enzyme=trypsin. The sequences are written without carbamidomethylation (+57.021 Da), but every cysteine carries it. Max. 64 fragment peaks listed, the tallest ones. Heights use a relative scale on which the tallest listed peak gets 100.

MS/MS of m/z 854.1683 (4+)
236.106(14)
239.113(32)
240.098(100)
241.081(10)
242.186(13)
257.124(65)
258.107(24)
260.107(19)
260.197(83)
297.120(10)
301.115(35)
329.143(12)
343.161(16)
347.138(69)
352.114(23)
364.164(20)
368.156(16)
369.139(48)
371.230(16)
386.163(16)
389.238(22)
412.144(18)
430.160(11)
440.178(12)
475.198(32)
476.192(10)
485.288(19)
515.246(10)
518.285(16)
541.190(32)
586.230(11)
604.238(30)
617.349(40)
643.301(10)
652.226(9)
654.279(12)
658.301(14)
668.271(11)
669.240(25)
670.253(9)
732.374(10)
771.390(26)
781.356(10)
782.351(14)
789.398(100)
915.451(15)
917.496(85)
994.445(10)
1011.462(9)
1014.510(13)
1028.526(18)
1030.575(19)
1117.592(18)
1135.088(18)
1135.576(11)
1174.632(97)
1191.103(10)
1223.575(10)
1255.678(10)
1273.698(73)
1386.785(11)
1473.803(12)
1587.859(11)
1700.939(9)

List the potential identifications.
SMQQEANDIQTNTHDINSIVGSIKGDVEELK
Match confidence: confident

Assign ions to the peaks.
789.398	y7+
240.098	int QE-H2O
1174.632	y11+
917.496	y8+
260.197	y2+
1273.698	y12+
347.138	b3+
257.124	int QQ
617.349	y5+
301.115	int AND
475.198	b4+
239.113	int TH
604.238	b5+
771.390	y7-H2O+
258.107	int QE
389.238	y3+
260.107	int MQ
1030.575	y9+
1135.088	y21++
343.161	int NDI
518.285	y4+
371.230	y3-H2O+
242.186	y2-H2O+
329.143	int QEA
1473.803	y14+
1587.859	y15+
430.160	int EAND
1386.785	y13+
586.230	b5-H2O+
732.374	y6+
1700.939	y16+

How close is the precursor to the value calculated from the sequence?
Using the theoretical m/z of 854.1677, one obtains an error of +0.7 ppm.

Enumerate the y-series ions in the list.
y2, y3, y4, y5, y6, y7, y8, y9, y11, y12, y13, y14, y15, y16 and y21.